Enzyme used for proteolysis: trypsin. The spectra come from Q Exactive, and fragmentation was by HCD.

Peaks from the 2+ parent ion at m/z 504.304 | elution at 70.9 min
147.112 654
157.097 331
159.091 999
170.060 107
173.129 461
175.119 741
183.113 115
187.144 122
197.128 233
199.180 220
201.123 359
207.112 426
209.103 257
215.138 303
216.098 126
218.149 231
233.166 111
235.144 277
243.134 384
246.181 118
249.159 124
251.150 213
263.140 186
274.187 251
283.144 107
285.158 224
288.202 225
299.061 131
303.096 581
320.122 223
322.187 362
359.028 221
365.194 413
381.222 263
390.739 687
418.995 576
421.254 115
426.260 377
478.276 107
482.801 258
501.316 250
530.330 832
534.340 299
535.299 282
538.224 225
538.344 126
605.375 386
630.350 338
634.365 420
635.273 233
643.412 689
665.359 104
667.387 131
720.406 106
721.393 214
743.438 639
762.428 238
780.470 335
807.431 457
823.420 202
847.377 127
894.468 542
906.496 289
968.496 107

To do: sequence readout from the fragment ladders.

From precursor m/z 504.304 and charge 2+, the neutral mass comes to 1006.593 Da.

The y ladder begins at 19.018 (water plus a proton) and is read from the C-terminus:
y1 147.112: +128.094 = K
y2 246.181: +99.069 = V
y(n) 530.330: +284.149 = tentatively Q + R, order unknown
y(n) 643.412: +113.082 = L/I
y(n) 780.470: +137.058 = H
Whole peptide (MH+) minus the last y ion: 227.13 = tentatively A + R, or L/I + N, or Q + V, order unknown

b ladder, starting at 1.007 for a proton, read from the N-terminus:
b(n) 157.097: +156.090 = tentatively R, or G + V, order unknown
b(n) 365.194: +208.097 = tentatively A + H, order unknown
b(n) 478.276: +113.082 = L/I
b(n) 535.299: +57.023 = G
b(n) 634.365: +99.066 = V
b(n) 762.428: +128.063 = Q
Remaining mass between the last b ion and MH+ - H2O: 227.16 = tentatively K + V, order unknown

Given the precursor mass, the b ion at 157.097 and the y ion at 780.470 break bonds that are 71.04 apart: A

These singly charged ions give only part of the sequence: [156.090]AHLGVQVK. Mass does not tell L from I, so L stands for either.

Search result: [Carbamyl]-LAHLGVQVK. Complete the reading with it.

- [Carbamyl]-L: calculated 156.090, observed 156.090
Total: 1006.592 Da calculated, 1006.593 Da from the precursor.

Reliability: very likely, 85%
Fragment matches:
y1	147.112
b1	157.097
y2	246.181
int GVQ	285.158
int AHL	322.187
b3	365.194
y7^2	390.739
y8^2	426.260
b4	478.276
y5	530.330
b5	535.299
b6	634.365
y6	643.412
b7	762.428
y7	780.470